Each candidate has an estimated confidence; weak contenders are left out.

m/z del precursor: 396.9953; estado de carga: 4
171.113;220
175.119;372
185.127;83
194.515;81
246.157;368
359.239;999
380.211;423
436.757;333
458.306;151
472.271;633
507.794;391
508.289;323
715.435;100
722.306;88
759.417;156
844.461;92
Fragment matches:
y1	175.119
y2	246.157
y3	359.239
y4	458.306
b2	171.113
b7	759.417
b7 2+	380.211
b8 2+	436.757
b9 2+	472.271
b10 2+	507.794
internal LA	185.127
Top candidate: GLEKPPHLAALVLAR - 99%
Modified residues: none | Elemental formula: C73H125N21O18 | Share of listed intensity explained: 86% | Bond coverage: 9 of 14 | Protein match: N-acylneuraminate cytidylyltransferase (Cmas, Q99KK2) | Location: 36-50 | Species: Mus musculus | Observed mass: 1583.952 Da

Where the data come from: Biological source: Mus musculus. The sample was digested using trypsin. The instrument in this experiment was Orbitrap Exploris 480; ions were fragmented by HCD.